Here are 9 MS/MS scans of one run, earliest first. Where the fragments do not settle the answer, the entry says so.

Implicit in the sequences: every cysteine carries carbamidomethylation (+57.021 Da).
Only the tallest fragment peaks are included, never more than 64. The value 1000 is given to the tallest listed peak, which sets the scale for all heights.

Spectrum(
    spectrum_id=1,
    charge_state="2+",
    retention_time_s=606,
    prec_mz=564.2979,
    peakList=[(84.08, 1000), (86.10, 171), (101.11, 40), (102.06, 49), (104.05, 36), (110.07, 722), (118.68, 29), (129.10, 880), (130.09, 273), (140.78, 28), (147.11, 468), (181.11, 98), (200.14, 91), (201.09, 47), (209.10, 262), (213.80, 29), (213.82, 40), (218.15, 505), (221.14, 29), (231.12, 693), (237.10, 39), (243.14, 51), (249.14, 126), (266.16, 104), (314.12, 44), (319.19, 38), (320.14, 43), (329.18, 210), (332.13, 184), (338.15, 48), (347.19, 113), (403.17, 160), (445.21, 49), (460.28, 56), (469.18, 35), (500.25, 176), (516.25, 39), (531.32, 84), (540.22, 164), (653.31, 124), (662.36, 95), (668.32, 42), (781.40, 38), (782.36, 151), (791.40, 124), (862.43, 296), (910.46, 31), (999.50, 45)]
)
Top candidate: no peptide assigned

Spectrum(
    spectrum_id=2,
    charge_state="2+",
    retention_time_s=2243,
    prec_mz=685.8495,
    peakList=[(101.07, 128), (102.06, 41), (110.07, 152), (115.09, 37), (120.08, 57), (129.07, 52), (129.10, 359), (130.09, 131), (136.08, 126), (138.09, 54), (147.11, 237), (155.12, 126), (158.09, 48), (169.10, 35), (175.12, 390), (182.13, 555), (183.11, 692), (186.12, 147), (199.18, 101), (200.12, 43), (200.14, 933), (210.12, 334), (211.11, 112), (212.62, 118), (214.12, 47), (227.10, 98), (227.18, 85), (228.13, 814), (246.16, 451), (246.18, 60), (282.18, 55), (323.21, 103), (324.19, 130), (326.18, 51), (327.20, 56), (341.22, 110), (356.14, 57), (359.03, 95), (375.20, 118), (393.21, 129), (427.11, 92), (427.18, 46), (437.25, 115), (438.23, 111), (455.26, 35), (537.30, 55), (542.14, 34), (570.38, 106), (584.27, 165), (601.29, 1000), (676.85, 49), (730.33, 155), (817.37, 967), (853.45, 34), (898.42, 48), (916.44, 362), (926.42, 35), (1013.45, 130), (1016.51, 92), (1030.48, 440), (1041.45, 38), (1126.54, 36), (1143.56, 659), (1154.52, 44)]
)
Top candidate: unassigned

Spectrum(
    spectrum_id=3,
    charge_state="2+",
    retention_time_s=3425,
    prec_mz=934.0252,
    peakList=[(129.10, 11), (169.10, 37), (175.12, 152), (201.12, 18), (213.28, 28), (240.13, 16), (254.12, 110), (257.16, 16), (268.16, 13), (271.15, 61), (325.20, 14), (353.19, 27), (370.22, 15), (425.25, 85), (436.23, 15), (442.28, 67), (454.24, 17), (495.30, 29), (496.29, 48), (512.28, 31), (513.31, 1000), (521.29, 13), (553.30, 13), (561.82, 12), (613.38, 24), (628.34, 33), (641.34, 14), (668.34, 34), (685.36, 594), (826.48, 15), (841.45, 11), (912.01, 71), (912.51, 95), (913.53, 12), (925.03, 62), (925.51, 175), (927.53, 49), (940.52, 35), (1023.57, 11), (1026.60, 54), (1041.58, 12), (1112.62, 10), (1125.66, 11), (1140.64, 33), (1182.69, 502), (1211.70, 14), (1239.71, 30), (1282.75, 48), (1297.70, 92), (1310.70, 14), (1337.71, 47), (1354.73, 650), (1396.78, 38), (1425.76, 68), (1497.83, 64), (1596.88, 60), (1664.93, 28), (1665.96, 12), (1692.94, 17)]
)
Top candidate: not identified

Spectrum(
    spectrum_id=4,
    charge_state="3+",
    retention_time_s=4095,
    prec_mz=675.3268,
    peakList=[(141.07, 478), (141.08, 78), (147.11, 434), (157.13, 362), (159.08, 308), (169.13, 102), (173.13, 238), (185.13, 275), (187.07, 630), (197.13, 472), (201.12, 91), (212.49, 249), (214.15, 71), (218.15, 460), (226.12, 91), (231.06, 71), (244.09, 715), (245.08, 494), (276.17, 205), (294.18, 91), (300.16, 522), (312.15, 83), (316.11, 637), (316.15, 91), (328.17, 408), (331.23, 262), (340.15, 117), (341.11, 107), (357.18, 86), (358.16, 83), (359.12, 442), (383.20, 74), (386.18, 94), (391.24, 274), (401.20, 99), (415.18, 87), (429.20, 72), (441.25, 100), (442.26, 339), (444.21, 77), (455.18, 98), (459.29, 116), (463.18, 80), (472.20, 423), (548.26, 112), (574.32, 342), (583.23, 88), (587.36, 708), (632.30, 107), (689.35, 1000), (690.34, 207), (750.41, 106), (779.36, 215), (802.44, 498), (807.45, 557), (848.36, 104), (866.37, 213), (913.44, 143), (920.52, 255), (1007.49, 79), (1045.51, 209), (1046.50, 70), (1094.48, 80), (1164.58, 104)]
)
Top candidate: unidentified

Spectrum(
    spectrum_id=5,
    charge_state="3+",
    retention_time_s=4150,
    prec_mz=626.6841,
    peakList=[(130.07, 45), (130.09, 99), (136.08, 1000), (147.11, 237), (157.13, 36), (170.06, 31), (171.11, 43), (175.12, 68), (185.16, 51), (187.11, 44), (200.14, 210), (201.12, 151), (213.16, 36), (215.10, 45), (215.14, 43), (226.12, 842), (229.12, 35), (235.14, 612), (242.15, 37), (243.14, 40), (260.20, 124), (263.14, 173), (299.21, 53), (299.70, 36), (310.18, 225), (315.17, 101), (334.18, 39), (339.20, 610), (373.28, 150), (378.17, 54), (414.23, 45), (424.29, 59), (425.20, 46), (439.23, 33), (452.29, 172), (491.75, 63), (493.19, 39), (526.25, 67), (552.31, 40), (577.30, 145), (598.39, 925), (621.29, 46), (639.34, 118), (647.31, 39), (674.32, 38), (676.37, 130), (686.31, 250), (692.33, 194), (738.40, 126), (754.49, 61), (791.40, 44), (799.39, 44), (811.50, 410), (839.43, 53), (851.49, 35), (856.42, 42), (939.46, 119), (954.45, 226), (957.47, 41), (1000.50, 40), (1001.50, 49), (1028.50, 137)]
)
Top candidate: YVAKDVYDIGGVPQILK
Est. probability: 99%
Lower-ranked matches: n/a
Interpreted peaks: y1-NH3 = 130.09 | Y immonium = 136.08 | y1 = 147.11 | int VA = 171.11 | int DV-CO = 187.11 | int AK = 200.14 | int DI-CO = 201.12 | int DV = 215.10 | int PQ = 226.12 | int DI = 229.12 | a2 = 235.14 | int QI = 242.15 | y2 = 260.20 | b2 = 263.14 | int VAK = 299.21 | y5²⁺ = 299.70 | int AKD = 315.17 | b3 = 334.18 | int PQI = 339.20 | y3 = 373.28 | int DVY = 378.17 | int VAKD = 414.23 | int PQIL = 452.29 | int DVYD = 493.19 | b5 = 577.30 | y5 = 598.39 | b6 = 676.37 | y7 = 754.49 | y8 = 811.50 | b7 = 839.43 | b8 = 954.45

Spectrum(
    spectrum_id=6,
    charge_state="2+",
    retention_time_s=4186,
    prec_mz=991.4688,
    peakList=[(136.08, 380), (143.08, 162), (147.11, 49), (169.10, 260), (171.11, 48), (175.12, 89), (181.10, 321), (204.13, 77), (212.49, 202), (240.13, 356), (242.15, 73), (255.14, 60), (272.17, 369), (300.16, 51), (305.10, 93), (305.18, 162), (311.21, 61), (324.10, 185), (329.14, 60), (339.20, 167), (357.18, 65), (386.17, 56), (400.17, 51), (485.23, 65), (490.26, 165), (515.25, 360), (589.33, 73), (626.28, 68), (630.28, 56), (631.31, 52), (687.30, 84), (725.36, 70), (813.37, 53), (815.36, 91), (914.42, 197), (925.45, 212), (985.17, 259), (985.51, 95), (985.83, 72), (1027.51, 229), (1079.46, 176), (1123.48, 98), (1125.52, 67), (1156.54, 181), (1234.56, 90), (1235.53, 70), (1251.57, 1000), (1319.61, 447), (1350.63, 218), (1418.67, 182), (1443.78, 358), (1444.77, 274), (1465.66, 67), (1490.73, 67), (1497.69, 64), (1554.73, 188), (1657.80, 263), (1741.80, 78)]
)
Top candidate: AAVDAGFVPNDWQVGQTGK + a sodium ion in place of a proton (+21.982 Da) (site open)
Est. probability: 90%
Lower-ranked matches: n/a
Interpreted peaks: b2 = 143.08 | y1 = 147.11 | y2 = 204.13 | b3 = 242.15 | y3 = 305.18 | b4 = 357.18 | b6 = 485.23 | y5 = 490.26 | y6 = 589.33 | y11²⁺ = 626.28 | y15²⁺ = 813.37 | b10-NH3 = 925.45 | b11 = 1079.46 | y11-NH3 = 1234.56 | y11 = 1251.57 | y12 = 1350.63 | y13 = 1497.69 | y14 = 1554.73

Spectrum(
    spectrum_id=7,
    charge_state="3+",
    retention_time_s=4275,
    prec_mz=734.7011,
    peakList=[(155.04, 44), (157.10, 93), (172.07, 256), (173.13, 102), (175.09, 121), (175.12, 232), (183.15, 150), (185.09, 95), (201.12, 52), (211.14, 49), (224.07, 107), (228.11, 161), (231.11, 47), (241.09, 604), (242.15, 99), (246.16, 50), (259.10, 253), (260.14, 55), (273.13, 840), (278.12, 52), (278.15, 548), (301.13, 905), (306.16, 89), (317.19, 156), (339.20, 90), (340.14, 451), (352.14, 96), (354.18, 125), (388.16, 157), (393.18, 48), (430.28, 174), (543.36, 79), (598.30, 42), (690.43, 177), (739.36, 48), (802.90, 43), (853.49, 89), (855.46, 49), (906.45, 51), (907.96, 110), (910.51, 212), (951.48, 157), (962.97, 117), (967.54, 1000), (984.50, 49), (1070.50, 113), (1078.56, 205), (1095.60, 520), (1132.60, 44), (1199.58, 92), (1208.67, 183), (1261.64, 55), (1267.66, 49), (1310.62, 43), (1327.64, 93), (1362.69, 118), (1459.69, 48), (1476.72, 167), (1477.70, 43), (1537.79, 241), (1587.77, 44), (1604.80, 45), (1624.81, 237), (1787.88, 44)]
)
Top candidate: unassigned

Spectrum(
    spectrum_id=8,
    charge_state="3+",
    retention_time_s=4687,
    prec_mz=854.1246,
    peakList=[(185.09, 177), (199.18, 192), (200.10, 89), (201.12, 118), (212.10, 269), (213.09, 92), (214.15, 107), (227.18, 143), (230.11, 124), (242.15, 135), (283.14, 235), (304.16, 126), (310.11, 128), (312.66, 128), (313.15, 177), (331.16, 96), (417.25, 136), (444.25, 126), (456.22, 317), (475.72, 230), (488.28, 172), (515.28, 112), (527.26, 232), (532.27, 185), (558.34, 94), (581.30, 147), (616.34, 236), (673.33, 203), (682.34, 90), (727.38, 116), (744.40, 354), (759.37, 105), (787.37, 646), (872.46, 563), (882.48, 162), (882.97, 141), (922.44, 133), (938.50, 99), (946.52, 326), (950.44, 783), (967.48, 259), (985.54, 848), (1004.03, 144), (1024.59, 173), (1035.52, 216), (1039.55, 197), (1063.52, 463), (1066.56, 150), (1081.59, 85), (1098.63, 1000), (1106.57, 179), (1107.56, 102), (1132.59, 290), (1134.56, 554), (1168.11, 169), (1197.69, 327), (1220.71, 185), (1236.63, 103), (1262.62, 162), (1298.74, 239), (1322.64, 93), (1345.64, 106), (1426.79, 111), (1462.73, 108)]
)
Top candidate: no peptide assigned

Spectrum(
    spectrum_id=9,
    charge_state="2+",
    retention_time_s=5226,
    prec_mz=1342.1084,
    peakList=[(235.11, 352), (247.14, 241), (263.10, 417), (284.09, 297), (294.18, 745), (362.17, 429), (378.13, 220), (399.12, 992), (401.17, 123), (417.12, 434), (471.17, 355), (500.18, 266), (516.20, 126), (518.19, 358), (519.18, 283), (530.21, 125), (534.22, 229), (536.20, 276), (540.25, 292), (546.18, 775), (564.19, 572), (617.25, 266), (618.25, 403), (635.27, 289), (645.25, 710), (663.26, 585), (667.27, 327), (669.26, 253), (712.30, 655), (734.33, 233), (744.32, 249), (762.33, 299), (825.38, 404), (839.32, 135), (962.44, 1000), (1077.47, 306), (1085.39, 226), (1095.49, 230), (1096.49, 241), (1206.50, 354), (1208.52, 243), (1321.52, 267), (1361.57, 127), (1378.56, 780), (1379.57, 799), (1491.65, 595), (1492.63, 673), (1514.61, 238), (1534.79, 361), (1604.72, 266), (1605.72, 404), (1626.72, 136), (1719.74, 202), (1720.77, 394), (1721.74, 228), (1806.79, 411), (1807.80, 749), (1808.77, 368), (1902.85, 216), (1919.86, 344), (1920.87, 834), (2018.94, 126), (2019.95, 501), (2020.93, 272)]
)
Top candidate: EGDDFVVLSDILGDEDHLGDMDFK with an M+2 precursor
Est. probability: 99%
Lower-ranked matches: n/a
Interpreted peaks: int DF-CO = 235.11 | int FV = 247.14 | int DF = 263.10 | b3-H2O = 284.09 | y2 = 294.18 | int DFV = 362.17 | int DDF = 378.13 | b4-H2O = 399.12 | b4 = 417.12 | a5 = 536.20 | y4 = 540.25 | b5-H2O = 546.18 | b5 = 564.19 | a6 = 635.27 | b6-H2O = 645.25 | b6 = 663.26 | y6 = 712.30 | a7 = 734.33 | b7-H2O = 744.32 | b7 = 762.33 | y7 = 825.38 | b9 = 962.44 | b10 = 1077.47 | y10 = 1206.50 | y11 = 1321.52 | y12 = 1378.56 | y12+i = 1379.57 | y13 = 1491.65 | b15 = 1604.72 | b15+i = 1605.72 | b16 = 1719.74 | y16 = 1806.79 | y16+i = 1807.80 | y17-NH3 = 1902.85 | y17 = 1919.86 | y17+i = 1920.87 | y18 = 2018.94 | y18+i = 2019.95

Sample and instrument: Organism of origin: Hyphomicrobium sp. MC8b. The enzyme used for digestion was trypsin. Measured on Q Exactive HF.